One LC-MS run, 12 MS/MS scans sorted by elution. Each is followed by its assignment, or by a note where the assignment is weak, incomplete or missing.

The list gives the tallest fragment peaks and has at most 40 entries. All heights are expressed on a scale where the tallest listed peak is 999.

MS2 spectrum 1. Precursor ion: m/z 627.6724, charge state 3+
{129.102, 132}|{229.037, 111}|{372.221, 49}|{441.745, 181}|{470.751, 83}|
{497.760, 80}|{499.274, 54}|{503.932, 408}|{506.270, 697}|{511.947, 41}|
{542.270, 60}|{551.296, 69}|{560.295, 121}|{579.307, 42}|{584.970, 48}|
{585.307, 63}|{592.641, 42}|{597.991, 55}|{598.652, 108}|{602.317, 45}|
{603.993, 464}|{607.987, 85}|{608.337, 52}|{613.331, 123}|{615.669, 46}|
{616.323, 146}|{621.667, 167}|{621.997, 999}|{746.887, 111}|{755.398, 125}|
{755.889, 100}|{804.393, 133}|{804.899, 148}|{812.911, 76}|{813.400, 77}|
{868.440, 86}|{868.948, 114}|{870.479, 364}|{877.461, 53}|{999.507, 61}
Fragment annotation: {"b2++": 129.102, "b3": 372.221, "y7++": 441.745, "y8-NH3++": 497.760, "y12+++": 503.932, "y8++": 506.270, "y14+++": 584.970, "y14+++ isotope": 585.307, "precursor-H2O+++": 621.667, "precursor-NH3+++": 621.997, "y12-NH3++": 746.887, "y12++": 755.398, "y13-NH3++": 804.393, "y13-NH3++ isotope": 804.899, "y13++": 812.911, "y14-NH3++": 868.440, "y14-NH3++ isotope": 868.948, "b7": 870.479}
ID: KKDLRNDEHTRRELA
Confidence: good
Theoretical neutral mass: 1879.9977 Da
Protein's organism: Homo sapiens
Neutral mass: 1879.995 Da

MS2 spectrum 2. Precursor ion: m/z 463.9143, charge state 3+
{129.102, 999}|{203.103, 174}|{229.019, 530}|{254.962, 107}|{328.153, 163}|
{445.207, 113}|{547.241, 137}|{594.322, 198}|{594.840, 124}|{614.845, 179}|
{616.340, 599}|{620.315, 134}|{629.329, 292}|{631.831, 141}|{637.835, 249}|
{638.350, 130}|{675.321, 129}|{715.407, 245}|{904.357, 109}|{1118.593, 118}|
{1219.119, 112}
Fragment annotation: {"y2": 203.103, "b3-NH3": 328.153, "b5": 547.241, "b11++": 594.322, "y6": 616.340, "b12-NH3++": 629.329, "b12++": 637.835, "b6": 675.321, "y7": 715.407}
ID: KESSDKVSRVASP
Confidence: good
Theoretical neutral mass: 1388.7260 Da
Protein's organism: Homo sapiens
Neutral mass: 1388.721 Da

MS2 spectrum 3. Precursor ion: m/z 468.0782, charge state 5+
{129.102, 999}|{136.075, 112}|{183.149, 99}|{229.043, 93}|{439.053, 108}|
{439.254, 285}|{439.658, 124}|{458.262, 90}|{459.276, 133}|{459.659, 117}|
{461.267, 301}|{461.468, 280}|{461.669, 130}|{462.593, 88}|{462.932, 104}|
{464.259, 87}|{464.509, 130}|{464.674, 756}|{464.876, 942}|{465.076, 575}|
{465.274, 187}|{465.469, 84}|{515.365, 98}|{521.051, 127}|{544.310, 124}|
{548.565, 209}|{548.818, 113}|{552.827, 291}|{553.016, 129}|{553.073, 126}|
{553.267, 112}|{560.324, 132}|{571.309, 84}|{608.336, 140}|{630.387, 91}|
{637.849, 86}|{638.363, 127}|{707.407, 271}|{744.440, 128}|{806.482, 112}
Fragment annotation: {"y1-H2O": 129.102, "precursor-NH3^5": 464.674, "precursor-NH3^5 isotope": 464.876, "precursor-NH3^5 2nd isotope": 465.076, "precursor-NH3^5 3rd isotope": 465.274, "y4": 515.365, "y9++": 544.310, "b11-NH3++": 560.324, "y5": 630.387, "y13++": 707.407, "y6": 744.440}
ID: KQGPRTRVAAAITKNNDLVRK
Confidence: good
Theoretical neutral mass: 2335.3560 Da
Protein's organism: Homo sapiens
Neutral mass: 2335.355 Da

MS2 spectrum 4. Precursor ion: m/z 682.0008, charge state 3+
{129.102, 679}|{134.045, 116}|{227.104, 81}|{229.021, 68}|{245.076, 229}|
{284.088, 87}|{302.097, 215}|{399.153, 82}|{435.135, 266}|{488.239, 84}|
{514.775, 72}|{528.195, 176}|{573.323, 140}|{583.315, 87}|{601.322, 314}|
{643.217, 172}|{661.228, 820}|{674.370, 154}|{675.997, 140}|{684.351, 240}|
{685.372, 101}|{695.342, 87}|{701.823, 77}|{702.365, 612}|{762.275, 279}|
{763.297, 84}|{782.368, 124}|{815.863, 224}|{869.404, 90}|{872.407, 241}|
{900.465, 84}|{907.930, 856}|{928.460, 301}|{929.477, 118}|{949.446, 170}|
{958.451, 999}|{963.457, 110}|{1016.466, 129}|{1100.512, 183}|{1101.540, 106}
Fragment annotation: {"b9++": 514.775, "precursor-H2O+++": 675.997, "y7": 695.342, "y13++": 701.823, "y8": 782.368, "y15++": 815.863, "y9": 869.404, "y16++": 872.407, "y17++": 907.930, "y18-H2O++": 949.446, "y18++": 958.451, "y10": 1016.466}
ID: KTALVERDDFSSGTSSRST
Confidence: firm
Theoretical neutral mass: 2042.9869 Da
Protein's organism: Homo sapiens
Neutral mass: 2042.981 Da
Probable second peptide in the scan: KETEITPEDGED/2 at m/z 681.80, with y1 134.045, y4 435.135, b4 488.239, b5 601.322, b6 702.365, b8 928.460, b10 1100.512

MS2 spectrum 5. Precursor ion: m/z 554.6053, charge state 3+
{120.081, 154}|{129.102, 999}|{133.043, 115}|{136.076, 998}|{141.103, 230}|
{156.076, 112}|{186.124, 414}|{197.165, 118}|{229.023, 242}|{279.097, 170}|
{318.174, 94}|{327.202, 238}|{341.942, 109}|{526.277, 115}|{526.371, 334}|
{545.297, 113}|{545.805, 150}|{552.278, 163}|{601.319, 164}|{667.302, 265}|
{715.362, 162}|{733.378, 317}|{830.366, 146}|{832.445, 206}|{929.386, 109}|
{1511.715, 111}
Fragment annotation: {"immonium Y": 136.076, "internal-GK": 186.124, "internal-YD": 279.097, "y3": 318.174, "b5": 545.297, "y5": 552.278, "y6": 667.302, "b7-H2O": 715.362, "b7": 733.378, "y7": 830.366, "b8": 832.445, "b14-H2O": 1511.715}
ID: KLTSDSTVYDYAGKN
Confidence: good
Theoretical neutral mass: 1660.7944 Da
Protein's organism: Homo sapiens
Neutral mass: 1660.794 Da

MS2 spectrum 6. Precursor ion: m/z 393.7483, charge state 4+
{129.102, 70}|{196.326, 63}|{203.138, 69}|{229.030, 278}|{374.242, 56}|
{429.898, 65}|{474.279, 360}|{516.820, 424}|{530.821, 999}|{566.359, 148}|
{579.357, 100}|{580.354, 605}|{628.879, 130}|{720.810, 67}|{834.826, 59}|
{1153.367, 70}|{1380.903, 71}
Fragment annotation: {"y2": 203.138, "b8++": 474.279, "b9++": 530.821, "b10++": 580.354, "b11++": 628.879}
ID: KALHQRVNIVPILA
Confidence: good
Theoretical neutral mass: 1570.9671 Da
Protein's organism: Homo sapiens
Neutral mass: 1570.964 Da

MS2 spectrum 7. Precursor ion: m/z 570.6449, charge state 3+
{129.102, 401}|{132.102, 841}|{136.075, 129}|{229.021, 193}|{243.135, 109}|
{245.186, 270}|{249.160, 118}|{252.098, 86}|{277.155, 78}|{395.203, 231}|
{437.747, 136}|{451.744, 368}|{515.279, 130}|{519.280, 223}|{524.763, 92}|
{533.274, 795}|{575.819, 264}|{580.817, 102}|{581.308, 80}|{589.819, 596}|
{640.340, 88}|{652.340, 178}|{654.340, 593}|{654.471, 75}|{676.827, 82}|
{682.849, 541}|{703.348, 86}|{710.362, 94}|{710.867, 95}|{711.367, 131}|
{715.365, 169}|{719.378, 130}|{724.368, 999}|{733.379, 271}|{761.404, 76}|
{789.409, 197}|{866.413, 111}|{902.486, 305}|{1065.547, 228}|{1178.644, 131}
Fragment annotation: {"y1": 132.102, "immonium Y": 136.075, "internal-LE": 243.135, "y2": 245.186, "internal-IY-CO": 249.160, "internal-IY": 277.155, "b7++": 395.203, "b8++": 451.744, "b5": 515.279, "internal-IYLE": 519.280, "b9-NH3++": 524.763, "b9++": 533.274, "b10-H2O++": 580.817, "b10-NH3++": 581.308, "b10++": 589.819, "b6": 652.340, "b11++": 654.340, "b12++": 682.849, "b13-H2O++": 724.368, "b13++": 733.379, "a7": 761.404, "b7": 789.409, "b8": 902.486, "b9": 1065.547, "b10": 1178.644}
ID: KALSDHHIYLEGTLL
Confidence: firm
Theoretical neutral mass: 1708.9148 Da
Protein's organism: Homo sapiens
Neutral mass: 1708.913 Da

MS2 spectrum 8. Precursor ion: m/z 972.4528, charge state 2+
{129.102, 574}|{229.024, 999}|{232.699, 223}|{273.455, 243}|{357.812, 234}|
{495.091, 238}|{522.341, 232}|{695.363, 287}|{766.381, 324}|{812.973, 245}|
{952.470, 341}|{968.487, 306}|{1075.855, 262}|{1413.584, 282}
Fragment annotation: {"b5": 695.363, "b6": 766.381, "b7": 952.470, "b11": 1413.584}
ID: KYQFQAWGEC[+57.0215]DLNTAL
Confidence: good
Theoretical neutral mass: 1942.8883 Da
Protein's organism: Homo sapiens
Neutral mass: 1942.891 Da

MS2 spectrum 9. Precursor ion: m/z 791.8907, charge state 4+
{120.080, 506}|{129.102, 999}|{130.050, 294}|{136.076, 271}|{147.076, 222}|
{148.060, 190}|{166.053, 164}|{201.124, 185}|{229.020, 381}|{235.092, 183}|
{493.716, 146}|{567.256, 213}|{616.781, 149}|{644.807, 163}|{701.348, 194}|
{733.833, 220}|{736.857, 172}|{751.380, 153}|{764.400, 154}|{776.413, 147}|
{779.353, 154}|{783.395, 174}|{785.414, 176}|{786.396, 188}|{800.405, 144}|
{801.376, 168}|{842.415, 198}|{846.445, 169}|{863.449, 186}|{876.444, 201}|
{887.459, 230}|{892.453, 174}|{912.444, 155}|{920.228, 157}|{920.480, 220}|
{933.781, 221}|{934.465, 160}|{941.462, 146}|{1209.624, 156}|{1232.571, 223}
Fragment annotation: {"immonium F": 120.080, "y1-H2O": 130.050, "immonium Y": 136.076, "y1": 148.060, "y2": 235.092, "b12++": 644.807, "b13++": 701.348, "y14++": 733.833, "b14++": 736.857}
ID: KSPEEGAETPVYLALLPPDAEGPHGQFVSE
Confidence: tentative
Neutral mass: 3163.534 Da

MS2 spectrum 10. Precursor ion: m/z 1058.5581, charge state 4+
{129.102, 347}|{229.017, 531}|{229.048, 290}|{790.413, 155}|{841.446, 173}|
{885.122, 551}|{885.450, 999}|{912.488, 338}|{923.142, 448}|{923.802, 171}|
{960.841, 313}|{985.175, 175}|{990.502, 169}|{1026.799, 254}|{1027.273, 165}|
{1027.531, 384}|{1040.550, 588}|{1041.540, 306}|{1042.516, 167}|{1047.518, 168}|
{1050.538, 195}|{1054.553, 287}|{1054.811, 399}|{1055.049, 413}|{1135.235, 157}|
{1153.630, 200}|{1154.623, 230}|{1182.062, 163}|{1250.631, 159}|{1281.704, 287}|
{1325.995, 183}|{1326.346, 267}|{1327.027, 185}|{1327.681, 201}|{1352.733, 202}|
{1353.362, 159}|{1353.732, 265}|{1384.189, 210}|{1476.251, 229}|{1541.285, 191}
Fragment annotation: {"b2++": 129.102, "y7": 841.446, "b23+++": 885.122, "b23+++ isotope": 885.450, "y8": 912.488, "y9": 1040.550, "y10": 1153.630, "y11": 1281.704, "y12": 1352.733, "y12 isotope": 1353.732}
ID: KKVQSLQDEVAFLRSNHEEEVADLLAQIQASHITVER
Confidence: tentative
Neutral mass: 4230.203 Da

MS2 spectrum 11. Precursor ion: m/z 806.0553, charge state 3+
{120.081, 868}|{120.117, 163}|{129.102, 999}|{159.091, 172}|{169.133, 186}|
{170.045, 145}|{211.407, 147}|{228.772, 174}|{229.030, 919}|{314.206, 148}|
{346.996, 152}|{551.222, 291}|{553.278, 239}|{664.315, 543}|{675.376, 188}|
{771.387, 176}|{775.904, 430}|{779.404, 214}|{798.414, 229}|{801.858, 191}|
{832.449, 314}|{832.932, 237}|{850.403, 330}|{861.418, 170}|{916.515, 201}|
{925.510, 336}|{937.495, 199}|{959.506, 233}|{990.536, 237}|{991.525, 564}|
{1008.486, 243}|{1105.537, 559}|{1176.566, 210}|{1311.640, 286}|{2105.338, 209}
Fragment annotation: {"immonium F": 120.081, "y4": 551.222, "y10++": 553.278, "y5": 664.315, "b7-H2O": 771.387, "y7": 850.403, "y9": 1008.486, "y10": 1105.537, "b11": 1311.640}
ID: KEAPFSEFFLDPGTSVLDTC[+57.0215]R
Confidence: good
Theoretical neutral mass: 2415.1417 Da
Protein's organism: Homo sapiens
Neutral mass: 2415.144 Da

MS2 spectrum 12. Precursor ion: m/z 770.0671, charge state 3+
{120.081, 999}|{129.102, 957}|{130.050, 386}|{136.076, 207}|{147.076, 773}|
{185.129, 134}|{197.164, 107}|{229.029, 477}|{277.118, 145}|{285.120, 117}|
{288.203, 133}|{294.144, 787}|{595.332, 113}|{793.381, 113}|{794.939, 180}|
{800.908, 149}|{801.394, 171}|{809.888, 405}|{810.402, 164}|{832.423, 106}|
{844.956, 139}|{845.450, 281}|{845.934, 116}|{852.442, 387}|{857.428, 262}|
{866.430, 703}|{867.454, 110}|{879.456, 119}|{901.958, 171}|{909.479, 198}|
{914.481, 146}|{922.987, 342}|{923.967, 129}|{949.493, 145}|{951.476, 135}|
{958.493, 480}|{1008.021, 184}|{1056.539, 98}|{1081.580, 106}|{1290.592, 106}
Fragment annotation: {"immonium F": 120.081, "y1-NH3": 130.050, "y1": 147.076, "internal-IA": 185.129, "y2-NH3": 277.118, "y2": 294.144, "b14++": 809.888, "b15-H2O++": 857.428, "b15++": 866.430, "b17-H2O++": 949.493, "b17++": 958.493, "b18++": 1008.021}
ID: KISSPTETERC[+57.0215]IESLIAVFQ
Confidence: good
Theoretical neutral mass: 2307.1780 Da
Protein's organism: Homo sapiens
Neutral mass: 2307.179 Da

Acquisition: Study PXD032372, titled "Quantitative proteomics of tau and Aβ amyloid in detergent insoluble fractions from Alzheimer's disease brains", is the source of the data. This one is from Homo sapiens. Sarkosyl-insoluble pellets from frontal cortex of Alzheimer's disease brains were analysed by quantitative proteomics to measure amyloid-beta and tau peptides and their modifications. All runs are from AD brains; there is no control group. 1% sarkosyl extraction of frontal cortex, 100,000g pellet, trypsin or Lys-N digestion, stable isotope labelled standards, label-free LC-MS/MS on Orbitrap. Digestion enzyme: Lys-N. How were the spectra acquired? On Orbitrap Eclipse, using HCD.